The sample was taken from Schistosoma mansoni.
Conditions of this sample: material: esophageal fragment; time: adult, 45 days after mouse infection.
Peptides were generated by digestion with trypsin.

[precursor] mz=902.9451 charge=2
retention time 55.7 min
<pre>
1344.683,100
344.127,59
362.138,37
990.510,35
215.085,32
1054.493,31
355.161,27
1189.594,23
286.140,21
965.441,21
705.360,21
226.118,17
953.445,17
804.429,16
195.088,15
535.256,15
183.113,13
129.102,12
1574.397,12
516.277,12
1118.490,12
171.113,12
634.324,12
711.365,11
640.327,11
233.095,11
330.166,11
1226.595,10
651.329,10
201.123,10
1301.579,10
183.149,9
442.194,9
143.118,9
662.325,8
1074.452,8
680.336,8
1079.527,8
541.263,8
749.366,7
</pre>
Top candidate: MTEVPQESVVAVMAEGK
Probability correct: 99%
Other contenders: nothing close
Modifications: none | Formula: C76H129N19O27S2 | Monoisotopic mass: 1803.8747 Da | Precursor error: +0.5 ppm | Bond coverage: 7 of 16 | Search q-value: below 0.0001 | Precursor neutral mass: 1803.876 Da
Assigned peaks: y5 535.256, y6 634.324, y7 705.360, y8 804.429, y13 1344.683, b2 233.095, b3 362.138, y1-H2O 129.102, b2-H2O 215.085, b3-H2O 344.127, int VA-CO 143.118, int VA 171.113, int PQ 226.118, int TEV 330.166, int PQE 355.161, int PQES 442.194, int PQESV 541.263, int PQESVV 640.327